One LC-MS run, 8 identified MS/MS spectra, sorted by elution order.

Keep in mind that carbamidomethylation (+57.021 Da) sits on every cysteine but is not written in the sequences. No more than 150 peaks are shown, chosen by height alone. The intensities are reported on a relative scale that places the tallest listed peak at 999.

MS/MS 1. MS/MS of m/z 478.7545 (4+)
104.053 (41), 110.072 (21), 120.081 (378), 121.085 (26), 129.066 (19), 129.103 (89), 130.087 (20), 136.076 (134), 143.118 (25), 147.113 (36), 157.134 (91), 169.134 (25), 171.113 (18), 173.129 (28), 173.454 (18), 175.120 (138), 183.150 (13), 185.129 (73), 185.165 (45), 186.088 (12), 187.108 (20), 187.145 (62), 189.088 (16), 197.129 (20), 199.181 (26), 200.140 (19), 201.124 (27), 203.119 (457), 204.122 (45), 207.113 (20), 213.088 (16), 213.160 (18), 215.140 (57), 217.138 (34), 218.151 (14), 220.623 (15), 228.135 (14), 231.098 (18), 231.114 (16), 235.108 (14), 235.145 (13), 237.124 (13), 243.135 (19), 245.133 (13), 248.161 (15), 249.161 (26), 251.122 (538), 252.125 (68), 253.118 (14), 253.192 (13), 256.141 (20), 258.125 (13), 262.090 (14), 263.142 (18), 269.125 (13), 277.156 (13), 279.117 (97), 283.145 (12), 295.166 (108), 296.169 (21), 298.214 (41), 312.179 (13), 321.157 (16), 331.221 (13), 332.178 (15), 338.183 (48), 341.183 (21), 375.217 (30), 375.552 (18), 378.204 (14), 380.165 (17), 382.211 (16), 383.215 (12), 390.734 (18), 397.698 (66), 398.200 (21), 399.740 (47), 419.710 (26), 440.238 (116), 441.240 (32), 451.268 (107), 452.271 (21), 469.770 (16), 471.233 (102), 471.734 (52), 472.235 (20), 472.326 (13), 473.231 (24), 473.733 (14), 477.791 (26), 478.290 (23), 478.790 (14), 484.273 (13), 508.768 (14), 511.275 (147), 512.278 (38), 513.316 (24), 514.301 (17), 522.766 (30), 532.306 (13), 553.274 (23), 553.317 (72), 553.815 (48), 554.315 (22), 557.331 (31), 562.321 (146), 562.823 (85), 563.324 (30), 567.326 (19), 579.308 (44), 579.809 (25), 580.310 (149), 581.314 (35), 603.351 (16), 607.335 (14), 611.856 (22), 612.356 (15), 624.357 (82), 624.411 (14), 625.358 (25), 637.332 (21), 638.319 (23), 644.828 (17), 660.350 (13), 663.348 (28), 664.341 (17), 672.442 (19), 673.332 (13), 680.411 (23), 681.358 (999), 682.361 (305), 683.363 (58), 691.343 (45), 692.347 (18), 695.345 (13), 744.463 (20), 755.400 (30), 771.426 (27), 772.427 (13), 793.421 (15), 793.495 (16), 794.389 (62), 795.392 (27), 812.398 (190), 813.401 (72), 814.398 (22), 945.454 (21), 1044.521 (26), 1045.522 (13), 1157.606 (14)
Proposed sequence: KKEITDDDVLMLAGAHR - strong
Elemental formula: C81H138N24O27S
Monoisotopic mass: 1910.9884 Da
Matched intensity: 14%
Bond coverage: 9 of 16
Labelled peaks: Imm-M 104.053; Imm-H 110.072; b2 2+ 129.103; y1 175.120; y4 2+ 220.623; y5 2+ 256.141; y2 312.179; y7 2+ 378.204; y4 440.238; y4 isotope 441.240; b8 2+ 473.231; b8 2+ isotope 473.733; y5 511.275; y5 isotope 512.278; b9 2+ 522.766; b10 2+ 579.308; b10 2+ isotope 579.809; y6-NH3 607.335; y6 624.357; y6 isotope 625.358; b11 2+ 644.828; y7 755.400; b8 945.454; b9 1044.521; b9 isotope 1045.522; b10 1157.606

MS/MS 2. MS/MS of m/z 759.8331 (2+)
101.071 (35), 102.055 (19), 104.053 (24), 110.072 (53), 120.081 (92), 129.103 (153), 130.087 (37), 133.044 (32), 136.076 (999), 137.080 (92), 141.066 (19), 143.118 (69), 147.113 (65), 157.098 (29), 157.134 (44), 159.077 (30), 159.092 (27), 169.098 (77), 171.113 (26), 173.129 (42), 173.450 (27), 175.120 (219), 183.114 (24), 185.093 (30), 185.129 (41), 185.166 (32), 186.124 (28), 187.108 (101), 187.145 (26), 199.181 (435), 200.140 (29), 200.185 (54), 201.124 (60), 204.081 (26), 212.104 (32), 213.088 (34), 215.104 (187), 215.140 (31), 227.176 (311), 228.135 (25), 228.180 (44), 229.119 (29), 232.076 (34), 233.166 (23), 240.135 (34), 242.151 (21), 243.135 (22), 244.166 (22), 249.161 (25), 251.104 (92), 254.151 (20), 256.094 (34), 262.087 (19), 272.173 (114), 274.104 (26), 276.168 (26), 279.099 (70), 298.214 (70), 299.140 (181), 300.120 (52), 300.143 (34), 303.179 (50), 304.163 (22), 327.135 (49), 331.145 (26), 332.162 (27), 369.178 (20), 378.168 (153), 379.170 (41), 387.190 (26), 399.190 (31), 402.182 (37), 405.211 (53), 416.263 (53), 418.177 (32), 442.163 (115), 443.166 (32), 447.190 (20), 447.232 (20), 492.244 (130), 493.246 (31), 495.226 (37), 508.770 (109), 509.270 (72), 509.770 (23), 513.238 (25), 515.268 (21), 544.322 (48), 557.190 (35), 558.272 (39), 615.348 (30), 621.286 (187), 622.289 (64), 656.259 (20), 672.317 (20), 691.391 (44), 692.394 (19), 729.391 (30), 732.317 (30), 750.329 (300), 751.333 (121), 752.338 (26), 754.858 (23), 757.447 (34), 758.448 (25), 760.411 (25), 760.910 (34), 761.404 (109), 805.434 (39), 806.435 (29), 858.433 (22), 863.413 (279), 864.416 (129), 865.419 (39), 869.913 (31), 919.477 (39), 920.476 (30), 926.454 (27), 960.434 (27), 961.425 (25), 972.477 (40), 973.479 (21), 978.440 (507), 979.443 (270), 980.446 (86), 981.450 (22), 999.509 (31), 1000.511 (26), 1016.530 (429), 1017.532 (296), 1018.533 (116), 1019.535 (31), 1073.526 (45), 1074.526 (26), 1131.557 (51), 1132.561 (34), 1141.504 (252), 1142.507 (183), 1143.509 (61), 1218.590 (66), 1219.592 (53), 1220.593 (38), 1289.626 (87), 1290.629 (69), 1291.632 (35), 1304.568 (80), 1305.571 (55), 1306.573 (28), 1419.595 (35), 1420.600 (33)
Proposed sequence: VDYYDLEESTER - very strong
Elemental formula: C65H95N15O27
Monoisotopic mass: 1517.6522 Da
Matched intensity: 51%
Bond coverage: 11 of 11
Labelled peaks: Imm-E 102.055; Imm-Y 136.076; Imm-Y isotope 137.080; y1 175.120; a2 187.108; DL-CO internal 201.124; b2 215.104; LE-CO internal 215.140; DL internal 229.119; LE internal 243.135; DY-CO internal 251.104; DY internal 279.099; YY-CO internal 299.140; YY-CO internal isotope 300.143; y2 304.163; YY internal 327.135; b3 378.168; b3 isotope 379.170; y3 405.211; DYY internal 442.163; DYY internal isotope 443.166; y4 492.244; y4 isotope 493.246; DYYD internal 557.190; y5 621.286; y5 isotope 622.289; b5 656.259; y6-H2O 732.317; y6 750.329; y6 isotope 751.333; y6 2nd isotope 752.338; y7 863.413; y7 isotope 864.416; y7 2nd isotope 865.419; y8-H2O 960.434; y8 978.440; y8 isotope 979.443; y8 2nd isotope 980.446; y8 3rd isotope 981.450; y9 1141.504; y9 isotope 1142.507; y9 2nd isotope 1143.509; y10 1304.568; y10 isotope 1305.571; y10 2nd isotope 1306.573; y11 1419.595; y11 isotope 1420.600
Probably co-isolated: LLASDPNNFQLQR, charge 2, m/z 758.40; its peaks: b2 227.176; b3 298.214; y2 303.179; y3 416.263; y4 544.322; y5 691.391; y6 805.434; y7 919.477; b9 972.477; y8 1016.530; y9 1131.557; y10 1218.590; y11 1289.626

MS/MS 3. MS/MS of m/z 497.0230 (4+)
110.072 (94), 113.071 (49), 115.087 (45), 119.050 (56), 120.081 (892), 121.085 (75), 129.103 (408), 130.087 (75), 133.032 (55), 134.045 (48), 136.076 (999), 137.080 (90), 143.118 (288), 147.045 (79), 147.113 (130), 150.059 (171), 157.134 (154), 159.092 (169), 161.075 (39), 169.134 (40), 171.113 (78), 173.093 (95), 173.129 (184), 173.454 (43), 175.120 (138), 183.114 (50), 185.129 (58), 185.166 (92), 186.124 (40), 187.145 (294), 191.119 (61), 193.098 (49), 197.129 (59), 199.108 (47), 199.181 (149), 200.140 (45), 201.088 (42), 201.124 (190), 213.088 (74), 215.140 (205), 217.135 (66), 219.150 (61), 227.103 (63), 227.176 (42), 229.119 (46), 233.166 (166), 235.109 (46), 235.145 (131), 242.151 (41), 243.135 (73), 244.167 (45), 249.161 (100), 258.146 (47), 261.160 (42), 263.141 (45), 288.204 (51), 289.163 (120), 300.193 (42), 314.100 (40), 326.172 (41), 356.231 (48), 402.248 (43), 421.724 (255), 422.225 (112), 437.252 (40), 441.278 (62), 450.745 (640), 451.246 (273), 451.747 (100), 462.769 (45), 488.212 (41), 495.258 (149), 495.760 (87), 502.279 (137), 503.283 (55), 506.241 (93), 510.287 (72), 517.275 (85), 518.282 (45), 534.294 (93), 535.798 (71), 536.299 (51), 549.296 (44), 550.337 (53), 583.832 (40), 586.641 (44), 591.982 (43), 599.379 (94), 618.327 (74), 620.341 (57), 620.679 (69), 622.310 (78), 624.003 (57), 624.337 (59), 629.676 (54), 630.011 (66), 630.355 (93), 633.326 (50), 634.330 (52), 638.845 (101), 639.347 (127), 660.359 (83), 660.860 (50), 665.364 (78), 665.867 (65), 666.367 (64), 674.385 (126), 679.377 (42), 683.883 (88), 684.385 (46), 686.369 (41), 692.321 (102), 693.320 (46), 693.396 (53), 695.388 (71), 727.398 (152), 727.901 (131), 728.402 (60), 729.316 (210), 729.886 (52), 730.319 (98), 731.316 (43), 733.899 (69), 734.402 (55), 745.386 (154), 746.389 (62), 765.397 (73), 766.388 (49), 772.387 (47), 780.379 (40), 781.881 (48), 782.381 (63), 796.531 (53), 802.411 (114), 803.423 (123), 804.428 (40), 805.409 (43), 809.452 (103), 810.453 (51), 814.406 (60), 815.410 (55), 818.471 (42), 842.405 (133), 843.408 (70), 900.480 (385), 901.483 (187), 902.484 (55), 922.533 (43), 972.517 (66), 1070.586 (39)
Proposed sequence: YGGKLPDAIGIPEEELRK - strong
Elemental formula: C89H145N23O28
Monoisotopic mass: 1984.0629 Da
Matched intensity: 29%
Bond coverage: 8 of 17
Labelled peaks: y1-H2O 129.103; y1-NH3 130.087; Imm-Y 136.076; Imm-Y isotope 137.080; y1 147.113; a2 193.098; y3-NH3 2+ 200.140; AIG internal 242.151; LPD internal 326.172; GGKL internal 356.231; y7 2+ 450.745; y7 2+ isotope 451.246; y7 2+ 2nd isotope 451.747; b11-H2O 2+ 534.294; y9 2+ 535.798; y9 2+ isotope 536.299; y5 674.385; y13 2+ 733.899; y13 2+ isotope 734.402; b8 802.411; y6 803.423; y6 isotope 804.428; y7 900.480; y7 isotope 901.483; y7 2nd isotope 902.484; b10 972.517; y9 1070.586

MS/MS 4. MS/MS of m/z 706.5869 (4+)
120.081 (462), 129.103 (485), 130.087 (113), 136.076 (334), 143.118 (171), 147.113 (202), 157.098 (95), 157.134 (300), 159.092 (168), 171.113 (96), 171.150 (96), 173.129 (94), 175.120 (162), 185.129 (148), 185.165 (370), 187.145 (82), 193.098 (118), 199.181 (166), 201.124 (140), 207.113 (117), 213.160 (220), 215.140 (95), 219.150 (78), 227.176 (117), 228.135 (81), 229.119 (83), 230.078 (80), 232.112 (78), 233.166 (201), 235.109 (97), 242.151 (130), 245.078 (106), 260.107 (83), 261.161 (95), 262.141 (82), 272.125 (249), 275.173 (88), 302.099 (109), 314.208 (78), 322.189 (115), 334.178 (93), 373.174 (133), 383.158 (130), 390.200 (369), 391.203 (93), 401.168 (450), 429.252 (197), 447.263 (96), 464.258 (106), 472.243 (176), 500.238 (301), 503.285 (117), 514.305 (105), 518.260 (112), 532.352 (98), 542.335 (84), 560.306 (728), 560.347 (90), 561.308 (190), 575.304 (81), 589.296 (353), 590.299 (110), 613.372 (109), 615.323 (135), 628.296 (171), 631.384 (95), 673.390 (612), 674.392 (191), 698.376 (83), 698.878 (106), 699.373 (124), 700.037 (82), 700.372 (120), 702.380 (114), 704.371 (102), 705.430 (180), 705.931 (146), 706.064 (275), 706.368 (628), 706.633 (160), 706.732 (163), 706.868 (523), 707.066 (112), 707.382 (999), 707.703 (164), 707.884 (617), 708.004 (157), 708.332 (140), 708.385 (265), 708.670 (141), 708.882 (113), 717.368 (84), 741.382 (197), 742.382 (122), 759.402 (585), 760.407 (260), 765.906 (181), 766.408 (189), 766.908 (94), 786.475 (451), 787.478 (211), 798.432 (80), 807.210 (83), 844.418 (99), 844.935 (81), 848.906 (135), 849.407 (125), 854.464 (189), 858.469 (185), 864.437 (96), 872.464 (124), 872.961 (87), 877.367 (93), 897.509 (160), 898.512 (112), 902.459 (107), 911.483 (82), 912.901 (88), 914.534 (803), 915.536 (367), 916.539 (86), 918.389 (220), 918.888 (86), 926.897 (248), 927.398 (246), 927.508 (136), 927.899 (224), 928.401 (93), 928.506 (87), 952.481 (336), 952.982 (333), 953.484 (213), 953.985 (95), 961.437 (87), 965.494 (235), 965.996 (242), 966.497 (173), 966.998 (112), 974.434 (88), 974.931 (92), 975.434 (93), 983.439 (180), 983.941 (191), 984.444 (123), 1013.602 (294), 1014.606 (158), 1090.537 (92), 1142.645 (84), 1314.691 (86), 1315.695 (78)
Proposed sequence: QKSFDNFETTDDHGMVIVGIAQDQK - strong
Elemental formula: C121H187N33O43S
Monoisotopic mass: 2822.3181 Da
Matched intensity: 22%
Bond coverage: 11 of 24
Labelled peaks: Imm-F 120.081; y1-H2O 129.103; y1-NH3 130.087; y1 147.113; GIA internal 242.151; y2 275.173; y3-NH3 373.174; y3 390.200; y3 isotope 391.203; y4 518.260; y5 589.296; y5 isotope 590.299; y13 2+ 698.376; y13 2+ isotope 698.878; y13 2+ 2nd isotope 699.373; y6 702.380; y7 759.402; y7 isotope 760.407; y8 858.469; b15 2+ 877.367; b16-NH3 2+ 918.389; b16-NH3 2+ isotope 918.888; b16 2+ 926.897; b16 2+ isotope 927.398; b16 2+ 2nd isotope 927.899; b16 2+ 3rd isotope 928.401; b17-H2O 2+ 974.434; b17-H2O 2+ isotope 974.931; b17-H2O 2+ 2nd isotope 975.434; b17 2+ 983.439; b17 2+ isotope 983.941; b17 2+ 2nd isotope 984.444
Probably co-isolated: VGDEVQILGLGADK, charge 2, m/z 707.38; its peaks: b2 157.098; y2 262.141; b3 272.125; b4 401.168; b5 500.238; y5 503.285; y6 560.306; b6 628.296; y7 673.390; b7 741.382; y8 786.475; b8 854.464; b9 911.483; y9 914.534; y10 1013.602; y11 1142.645; y13 1314.691

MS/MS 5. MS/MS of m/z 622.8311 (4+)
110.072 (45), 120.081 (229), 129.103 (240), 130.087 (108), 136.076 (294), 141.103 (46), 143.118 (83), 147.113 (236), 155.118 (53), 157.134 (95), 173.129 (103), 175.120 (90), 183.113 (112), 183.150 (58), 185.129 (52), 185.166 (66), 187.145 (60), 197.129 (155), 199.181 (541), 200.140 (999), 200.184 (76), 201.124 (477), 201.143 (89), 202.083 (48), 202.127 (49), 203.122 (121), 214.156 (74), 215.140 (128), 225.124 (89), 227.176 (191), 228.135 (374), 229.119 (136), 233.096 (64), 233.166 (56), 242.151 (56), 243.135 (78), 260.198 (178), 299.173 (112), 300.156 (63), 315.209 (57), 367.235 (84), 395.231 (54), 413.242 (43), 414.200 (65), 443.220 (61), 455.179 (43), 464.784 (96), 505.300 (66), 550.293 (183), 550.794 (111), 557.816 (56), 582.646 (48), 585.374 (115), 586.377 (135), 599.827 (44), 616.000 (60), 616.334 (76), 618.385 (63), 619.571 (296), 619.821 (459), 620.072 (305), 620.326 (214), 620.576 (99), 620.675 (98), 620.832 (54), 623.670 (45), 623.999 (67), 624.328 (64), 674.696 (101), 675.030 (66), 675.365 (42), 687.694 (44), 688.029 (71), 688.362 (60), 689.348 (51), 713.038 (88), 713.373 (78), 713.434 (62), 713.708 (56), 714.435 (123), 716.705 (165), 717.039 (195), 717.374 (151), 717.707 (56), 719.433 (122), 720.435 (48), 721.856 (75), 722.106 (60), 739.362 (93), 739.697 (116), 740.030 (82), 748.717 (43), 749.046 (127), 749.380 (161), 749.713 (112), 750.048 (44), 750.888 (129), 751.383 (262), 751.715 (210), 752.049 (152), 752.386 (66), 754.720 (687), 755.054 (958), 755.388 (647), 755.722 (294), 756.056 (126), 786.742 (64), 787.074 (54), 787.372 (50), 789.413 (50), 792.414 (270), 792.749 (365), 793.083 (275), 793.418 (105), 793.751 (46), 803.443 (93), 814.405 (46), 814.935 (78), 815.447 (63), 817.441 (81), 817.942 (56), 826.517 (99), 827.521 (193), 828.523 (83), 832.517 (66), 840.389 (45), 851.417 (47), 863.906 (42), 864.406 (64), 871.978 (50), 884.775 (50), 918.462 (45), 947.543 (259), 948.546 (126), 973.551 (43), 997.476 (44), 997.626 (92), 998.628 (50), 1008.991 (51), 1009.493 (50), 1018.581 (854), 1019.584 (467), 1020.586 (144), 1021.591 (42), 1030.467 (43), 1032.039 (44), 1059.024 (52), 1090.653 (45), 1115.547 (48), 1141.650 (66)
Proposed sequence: ILNSGDFLKGVDDADIADRNLVK - strong
Elemental formula: C108H178N30O37
Monoisotopic mass: 2487.2969 Da
Matched intensity: 32%
Bond coverage: 10 of 22
Labelled peaks: Imm-F 120.081; y1-H2O 129.103; y1-NH3 130.087; y1 147.113; a2 199.181; a2 isotope 200.184; b2 227.176; ADI internal 300.156; y5 2+ 315.209; y8 2+ 464.784; y10 2+ 557.816; y19 3+ 687.694; y19 3+ isotope 688.029; y19 3+ 2nd isotope 688.362; y20 3+ 716.705; y20 3+ isotope 717.039; y20 3+ 2nd isotope 717.374; y20 3+ 3rd isotope 717.707; y14 2+ 750.888; y21 3+ 754.720; y21 3+ isotope 755.054; y21 3+ 2nd isotope 755.388; y21 3+ 3rd isotope 755.722; y22 3+ 792.414; y22 3+ isotope 792.749; y22 3+ 2nd isotope 793.083; y22 3+ 3rd isotope 793.418; y15 2+ 814.935

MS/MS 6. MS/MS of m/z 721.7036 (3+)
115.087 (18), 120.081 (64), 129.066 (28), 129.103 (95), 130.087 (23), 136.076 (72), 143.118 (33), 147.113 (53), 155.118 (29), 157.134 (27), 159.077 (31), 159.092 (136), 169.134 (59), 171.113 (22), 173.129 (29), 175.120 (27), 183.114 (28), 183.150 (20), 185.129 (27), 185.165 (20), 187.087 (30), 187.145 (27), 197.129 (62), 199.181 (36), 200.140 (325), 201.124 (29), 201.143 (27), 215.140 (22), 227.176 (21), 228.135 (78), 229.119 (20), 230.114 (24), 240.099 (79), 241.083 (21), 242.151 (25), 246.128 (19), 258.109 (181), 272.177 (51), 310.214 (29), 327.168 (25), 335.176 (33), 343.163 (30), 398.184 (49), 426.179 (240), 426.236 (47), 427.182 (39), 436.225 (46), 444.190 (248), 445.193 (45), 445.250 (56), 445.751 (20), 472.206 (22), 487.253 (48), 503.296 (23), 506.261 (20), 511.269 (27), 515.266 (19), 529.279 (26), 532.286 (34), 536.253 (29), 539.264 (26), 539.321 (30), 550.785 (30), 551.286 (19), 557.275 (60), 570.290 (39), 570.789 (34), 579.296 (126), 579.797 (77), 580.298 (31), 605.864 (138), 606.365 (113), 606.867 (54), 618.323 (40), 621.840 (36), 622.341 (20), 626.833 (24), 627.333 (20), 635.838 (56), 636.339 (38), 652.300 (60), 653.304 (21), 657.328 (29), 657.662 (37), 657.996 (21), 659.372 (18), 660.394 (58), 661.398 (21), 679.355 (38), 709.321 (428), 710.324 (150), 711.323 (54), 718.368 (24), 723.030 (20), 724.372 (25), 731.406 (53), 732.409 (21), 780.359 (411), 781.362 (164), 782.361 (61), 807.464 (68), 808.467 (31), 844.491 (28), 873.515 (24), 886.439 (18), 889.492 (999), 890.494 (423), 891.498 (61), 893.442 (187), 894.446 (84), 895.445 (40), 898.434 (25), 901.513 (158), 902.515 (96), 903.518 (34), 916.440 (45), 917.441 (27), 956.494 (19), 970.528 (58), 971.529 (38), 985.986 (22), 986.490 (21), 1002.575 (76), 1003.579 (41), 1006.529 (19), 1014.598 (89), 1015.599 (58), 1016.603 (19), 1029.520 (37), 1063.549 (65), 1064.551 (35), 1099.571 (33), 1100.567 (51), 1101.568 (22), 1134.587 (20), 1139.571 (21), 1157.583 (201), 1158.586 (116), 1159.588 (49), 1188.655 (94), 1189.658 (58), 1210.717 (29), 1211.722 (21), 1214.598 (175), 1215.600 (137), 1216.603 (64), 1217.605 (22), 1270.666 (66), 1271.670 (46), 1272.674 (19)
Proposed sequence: GSNAEKLDTLAGLLAGSETGMK - very strong
Elemental formula: C90H155N25O34S
Monoisotopic mass: 2162.0889 Da
Matched intensity: 33%
Bond coverage: 11 of 21
Labelled peaks: y1-H2O 129.103; y1-NH3 130.087; y1 147.113; LAG internal 242.151; y3 335.176; y4 436.225; b10-H2O 2+ 506.261; b10 2+ 515.266; b11 2+ 550.785; b11 2+ isotope 551.286; b12-H2O 2+ 570.290; b12-H2O 2+ isotope 570.789; b12 2+ 579.296; b12 2+ isotope 579.797; b12 2+ 2nd isotope 580.298; b13-H2O 2+ 626.833; b13-H2O 2+ isotope 627.333; b13 2+ 635.838; b13 2+ isotope 636.339; y6 652.300; y6 isotope 653.304; y7 709.321; y7 isotope 710.324; y7 2nd isotope 711.323; y8 780.359; y8 isotope 781.362; y8 2nd isotope 782.361; y9 893.442; y9 isotope 894.446; y9 2nd isotope 895.445; b9-H2O 898.434; b9 916.440; b9 isotope 917.441; y10 1006.529; b10 1029.520; y11 1063.549; y11 isotope 1064.551; b11 1100.567; b11 isotope 1101.568; y12 1134.587; b12-H2O 1139.571; b12 1157.583; b12 isotope 1158.586; b12 2nd isotope 1159.588; b13 1270.666; b13 isotope 1271.670; b13 2nd isotope 1272.674

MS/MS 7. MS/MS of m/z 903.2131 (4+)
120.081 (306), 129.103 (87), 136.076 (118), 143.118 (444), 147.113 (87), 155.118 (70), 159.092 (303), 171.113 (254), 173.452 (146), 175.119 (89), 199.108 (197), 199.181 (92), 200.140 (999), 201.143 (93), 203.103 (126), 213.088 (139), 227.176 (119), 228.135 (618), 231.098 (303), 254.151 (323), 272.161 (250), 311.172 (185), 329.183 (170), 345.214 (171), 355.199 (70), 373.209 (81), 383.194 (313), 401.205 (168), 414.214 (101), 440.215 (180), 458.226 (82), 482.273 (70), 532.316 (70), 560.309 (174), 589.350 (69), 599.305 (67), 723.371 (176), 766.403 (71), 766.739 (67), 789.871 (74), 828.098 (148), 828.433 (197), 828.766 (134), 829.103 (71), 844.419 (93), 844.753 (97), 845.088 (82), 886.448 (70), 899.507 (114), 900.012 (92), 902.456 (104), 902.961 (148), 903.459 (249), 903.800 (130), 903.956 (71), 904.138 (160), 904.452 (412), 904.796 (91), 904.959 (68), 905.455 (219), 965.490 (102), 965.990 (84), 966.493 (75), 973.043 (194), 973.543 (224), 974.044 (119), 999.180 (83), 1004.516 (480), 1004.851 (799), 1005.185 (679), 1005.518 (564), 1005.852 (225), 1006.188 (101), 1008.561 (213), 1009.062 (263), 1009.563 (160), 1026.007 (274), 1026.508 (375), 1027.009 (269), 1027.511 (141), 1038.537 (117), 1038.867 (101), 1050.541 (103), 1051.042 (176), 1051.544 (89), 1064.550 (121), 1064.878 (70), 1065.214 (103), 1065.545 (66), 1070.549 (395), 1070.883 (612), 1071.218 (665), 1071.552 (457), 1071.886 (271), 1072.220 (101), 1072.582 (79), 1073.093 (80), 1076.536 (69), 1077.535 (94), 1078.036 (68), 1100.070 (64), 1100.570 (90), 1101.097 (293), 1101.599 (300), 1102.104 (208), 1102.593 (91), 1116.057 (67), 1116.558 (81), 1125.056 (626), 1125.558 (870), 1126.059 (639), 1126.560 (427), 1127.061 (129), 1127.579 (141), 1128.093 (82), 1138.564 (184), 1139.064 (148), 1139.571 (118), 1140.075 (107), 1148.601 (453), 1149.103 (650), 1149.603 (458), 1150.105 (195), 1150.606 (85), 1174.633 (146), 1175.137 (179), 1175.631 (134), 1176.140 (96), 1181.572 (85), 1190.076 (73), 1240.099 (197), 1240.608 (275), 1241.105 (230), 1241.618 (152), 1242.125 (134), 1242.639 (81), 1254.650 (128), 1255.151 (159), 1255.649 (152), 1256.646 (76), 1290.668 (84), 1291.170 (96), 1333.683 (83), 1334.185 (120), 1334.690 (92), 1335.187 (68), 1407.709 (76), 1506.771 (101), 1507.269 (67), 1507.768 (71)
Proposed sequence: GITEPTPTFSACFGQAFLELHPTKYAEELVKK - very strong
Elemental formula: C166H253N39O49S
Monoisotopic mass: 3608.8225 Da
Matched intensity: 37%
Bond coverage: 13 of 31
Labelled peaks: Imm-F 120.081; y1-H2O 129.103; Imm-Y 136.076; a2 143.118; y1 147.113; b2 171.113; b3-H2O 254.151; b3 272.161; a4 373.209; b4-H2O 383.194; b4 401.205; b6 599.305; y15 2+ 899.507; y15 2+ isotope 900.012; y16 2+ 973.043; y16 2+ isotope 973.543; y16 2+ 2nd isotope 974.044; y26 3+ 1004.516; y26 3+ isotope 1004.851; y26 3+ 2nd isotope 1005.185; y26 3+ 3rd isotope 1005.518; y17 2+ 1008.561; y17 2+ isotope 1009.062; y17 2+ 2nd isotope 1009.563; y28 3+ 1070.549; y28 3+ isotope 1070.883; y28 3+ 2nd isotope 1071.218; y28 3+ 3rd isotope 1071.552; y18 2+ 1072.582; y18 2+ isotope 1073.093; y19 2+ 1101.097; y19 2+ isotope 1101.599; y19 2+ 2nd isotope 1102.104; y20 2+ 1174.633; y20 2+ isotope 1175.137; y20 2+ 2nd isotope 1175.631; y20 2+ 3rd isotope 1176.140; y21 2+ 1254.650; y21 2+ isotope 1255.151; y21 2+ 2nd isotope 1255.649; y23 2+ 1333.683; y23 2+ isotope 1334.185; y23 2+ 2nd isotope 1334.690; y23 2+ 3rd isotope 1335.187

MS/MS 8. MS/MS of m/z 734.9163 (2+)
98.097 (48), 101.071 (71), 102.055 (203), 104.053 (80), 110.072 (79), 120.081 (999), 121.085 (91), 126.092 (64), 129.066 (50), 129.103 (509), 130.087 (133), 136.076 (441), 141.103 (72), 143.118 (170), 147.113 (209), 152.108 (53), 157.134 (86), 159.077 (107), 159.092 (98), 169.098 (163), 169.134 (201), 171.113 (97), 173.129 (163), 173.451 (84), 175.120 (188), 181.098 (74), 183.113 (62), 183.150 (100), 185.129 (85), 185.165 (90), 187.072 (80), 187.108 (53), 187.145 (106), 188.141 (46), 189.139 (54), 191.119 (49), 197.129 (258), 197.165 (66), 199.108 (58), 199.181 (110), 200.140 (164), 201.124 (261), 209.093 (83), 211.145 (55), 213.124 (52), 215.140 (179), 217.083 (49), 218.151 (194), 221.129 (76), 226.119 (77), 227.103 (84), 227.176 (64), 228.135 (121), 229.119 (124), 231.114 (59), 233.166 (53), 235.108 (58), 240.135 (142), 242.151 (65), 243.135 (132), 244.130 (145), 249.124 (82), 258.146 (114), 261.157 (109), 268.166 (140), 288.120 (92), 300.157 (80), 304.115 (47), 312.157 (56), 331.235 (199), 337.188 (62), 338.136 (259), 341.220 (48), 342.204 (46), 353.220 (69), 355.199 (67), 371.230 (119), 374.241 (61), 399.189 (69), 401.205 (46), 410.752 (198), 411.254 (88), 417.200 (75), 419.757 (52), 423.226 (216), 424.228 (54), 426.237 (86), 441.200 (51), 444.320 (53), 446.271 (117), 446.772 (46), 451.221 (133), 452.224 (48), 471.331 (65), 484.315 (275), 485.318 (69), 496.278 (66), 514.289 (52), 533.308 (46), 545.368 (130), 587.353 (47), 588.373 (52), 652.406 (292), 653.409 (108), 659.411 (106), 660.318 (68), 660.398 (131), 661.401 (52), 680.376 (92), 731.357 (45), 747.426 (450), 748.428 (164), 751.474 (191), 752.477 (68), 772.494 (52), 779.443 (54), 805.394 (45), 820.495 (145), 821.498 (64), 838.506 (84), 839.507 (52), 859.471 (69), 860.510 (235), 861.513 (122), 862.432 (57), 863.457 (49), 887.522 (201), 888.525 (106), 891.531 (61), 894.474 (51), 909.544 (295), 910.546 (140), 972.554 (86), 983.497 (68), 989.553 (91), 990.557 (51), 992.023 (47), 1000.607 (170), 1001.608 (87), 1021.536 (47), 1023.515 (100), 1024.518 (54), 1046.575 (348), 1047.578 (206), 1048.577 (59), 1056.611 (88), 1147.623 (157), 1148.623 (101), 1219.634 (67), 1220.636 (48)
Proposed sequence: EPEIIDIATLLNK - strong
Elemental formula: C66H113N15O22
Monoisotopic mass: 1467.8185 Da
Matched intensity: 17%
Bond coverage: 9 of 12
Labelled peaks: a1 102.055; y1-H2O 129.103; y1-NH3 130.087; y1 147.113; a2 199.108; b2-H2O 209.093; b2 227.103; y2-NH3 244.130; y2 261.157; b3-H2O 338.136; y3 374.241; b4-H2O 451.221; b4-H2O isotope 452.224; y5 588.373; y6 659.411; y7 772.494; b8-H2O 863.457; y8 887.522; y8 isotope 888.525; y9 1000.607; y9 isotope 1001.608

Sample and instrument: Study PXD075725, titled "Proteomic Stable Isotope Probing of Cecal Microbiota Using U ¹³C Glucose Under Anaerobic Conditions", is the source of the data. Proteomic stable isotope probing was used to identify active members of mouse cecal microbiota that assimilate carbon from glucose. Cecal microbiota were incubated anaerobically in deoxygenated M9 medium with 100% U-13C glucose, and proteins were analysed by metaproteomics to measure 13C incorporation. Proteins extracted from anaerobic cultures, FASP trypsin digestion (30 kDa filters), desalted; 1 µg peptides on XSelect CSH C18 nanoLC, 90 min gradient, Orbitrap Fusion DDA, HCD MS2 at 30,000 resolution, 5 m/z isolation window. Sample details: organism: mouse cecal microbiota; treatment: 100% U-13C glucose labelling; medium: deoxygenated M9 medium with 0.3 g/L sodium thioglycolate; setting: anaerobic incubation. Digestion protease: trypsin. Peptides were fragmented with HCD and the spectra were recorded on Orbitrap Fusion Lumos.